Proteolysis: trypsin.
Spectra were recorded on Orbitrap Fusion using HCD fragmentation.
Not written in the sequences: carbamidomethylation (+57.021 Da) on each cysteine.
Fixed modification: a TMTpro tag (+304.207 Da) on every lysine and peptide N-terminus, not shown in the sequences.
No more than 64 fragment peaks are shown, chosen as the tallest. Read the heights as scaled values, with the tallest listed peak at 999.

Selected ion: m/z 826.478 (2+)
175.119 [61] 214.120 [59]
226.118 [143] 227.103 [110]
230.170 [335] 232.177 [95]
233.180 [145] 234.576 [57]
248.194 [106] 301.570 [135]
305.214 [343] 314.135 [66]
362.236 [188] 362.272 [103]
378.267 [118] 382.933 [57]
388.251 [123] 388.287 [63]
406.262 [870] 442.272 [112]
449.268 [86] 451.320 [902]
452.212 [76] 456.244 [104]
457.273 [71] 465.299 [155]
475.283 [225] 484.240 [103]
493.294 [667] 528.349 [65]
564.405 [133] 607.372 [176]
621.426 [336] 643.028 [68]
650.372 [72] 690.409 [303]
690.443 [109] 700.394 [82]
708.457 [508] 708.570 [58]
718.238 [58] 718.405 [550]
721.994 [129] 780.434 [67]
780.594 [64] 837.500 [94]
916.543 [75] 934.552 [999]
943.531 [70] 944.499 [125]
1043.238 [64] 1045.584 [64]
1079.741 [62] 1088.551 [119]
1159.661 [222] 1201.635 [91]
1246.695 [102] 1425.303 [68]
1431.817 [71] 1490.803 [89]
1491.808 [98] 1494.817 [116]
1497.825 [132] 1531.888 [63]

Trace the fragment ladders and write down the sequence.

Converting the precursor at m/z 826.478 (2+) to neutral mass gives 1650.941 Da.

y ions read from the C-terminal end; the starting point is water plus a proton (19.018):
y1 451.320: +432.302 = K(+304.21)
y2 564.405: +113.085 = L/I
y3 621.426: +57.021 = G
y4 708.457: +87.031 = S
y5 837.500: +129.043 = E
y6 934.552: +97.052 = P
y8 1159.661: +225.109 = a gap, perhaps P + Q
y9 1246.695: +87.034 = S
The whole peptide (MH+) lies 405.25 above the last y ion, matching T with the terminal +304.21

b ions read from the N-terminal end; the starting point is a proton (1.007):
b1 406.262: +405.255 = T with the terminal +304.21
b2 493.294: +87.032 = S
b4 718.405: +225.111 = a gap, perhaps P + Q
b6 944.499: +226.094 = a gap, perhaps E + P
b8 1088.551: +144.052 = a gap, perhaps G + S
b9 1201.635: +113.084 = L/I
Remaining mass between the last b ion and MH+ - H2O: 432.30 = K(+304.21)

Sequence with mass gaps: TS<gap 225.111>PESGLK. L stands for leucine or isoleucine, which have the same mass.

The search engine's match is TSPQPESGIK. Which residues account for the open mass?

The gap of 225.111 is PQ, calculated 225.111.
Calculated mass 1650.944 Da; observed 1650.941 Da.

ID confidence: 0.99
Peak assignments: 934.552 = y6 | 451.320 = y1 | 406.262 = b1 | 493.294 = b2 | 718.405 = b4 | 708.457 = y4 | 305.214 = intact tag | 621.426 = y3 | 690.409 = a4 | 475.283 = b2-H2O | 1159.661 = y8 | 465.299 = a2 | 226.118 = int. PQ | 564.405 = y2 | 944.499 = b6 | 1088.551 = b8 | 378.267 = a1 | 227.103 = int. PE | 690.443 = y4-H2O | 484.240 = int. PESGI | 1246.695 = y9 | 837.500 = y5 | 1201.635 = b9 | 700.394 = b4-H2O | 452.212 = int. PQPE | 916.543 = y6-H2O | 314.135 = int. PES | 1045.584 = y7-NH3